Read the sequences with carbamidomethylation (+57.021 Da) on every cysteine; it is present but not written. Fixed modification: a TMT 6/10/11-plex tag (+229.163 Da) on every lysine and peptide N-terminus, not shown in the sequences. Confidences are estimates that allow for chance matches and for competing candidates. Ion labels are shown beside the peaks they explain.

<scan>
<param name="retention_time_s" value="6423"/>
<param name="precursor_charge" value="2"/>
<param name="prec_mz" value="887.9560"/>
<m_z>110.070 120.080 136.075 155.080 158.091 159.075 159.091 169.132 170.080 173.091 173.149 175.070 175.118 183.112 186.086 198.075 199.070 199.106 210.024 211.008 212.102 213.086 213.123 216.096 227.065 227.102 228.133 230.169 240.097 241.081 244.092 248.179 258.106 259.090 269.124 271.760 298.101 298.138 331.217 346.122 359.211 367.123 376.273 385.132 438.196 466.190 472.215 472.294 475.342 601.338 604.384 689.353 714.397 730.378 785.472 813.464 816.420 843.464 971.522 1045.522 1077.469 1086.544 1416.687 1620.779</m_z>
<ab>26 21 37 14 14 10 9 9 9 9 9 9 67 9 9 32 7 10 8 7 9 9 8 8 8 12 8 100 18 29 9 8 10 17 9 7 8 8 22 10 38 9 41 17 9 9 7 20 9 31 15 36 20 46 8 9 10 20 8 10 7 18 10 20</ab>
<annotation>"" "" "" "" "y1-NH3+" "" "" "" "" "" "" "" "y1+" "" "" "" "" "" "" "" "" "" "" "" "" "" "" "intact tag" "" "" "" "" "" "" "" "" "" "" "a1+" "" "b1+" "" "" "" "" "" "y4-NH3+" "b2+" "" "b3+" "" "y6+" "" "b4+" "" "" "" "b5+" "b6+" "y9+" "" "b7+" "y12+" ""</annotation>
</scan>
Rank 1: ELQ[+0.9840]ELQDSLNAER (confidence 0.99)
Elemental formula: C71[13C]4H124N19[15N]O29; Share of listed intensity explained: 42%; Cleavages seen: 8 of 12; Source protein: Nucleoprotein TPR (TPR, P12270); Protein positions: 1234-1246; Observed mass: 1773.897 Da

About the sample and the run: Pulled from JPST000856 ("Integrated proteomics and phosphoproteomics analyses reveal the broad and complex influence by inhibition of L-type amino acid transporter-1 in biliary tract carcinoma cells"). The sample was taken from Homo sapiens. The sample: strain: HuCCT1; material: biliary tract cancer cells; extract: whole proteome. Digestion: trypsin. Acquired on Q Exactive.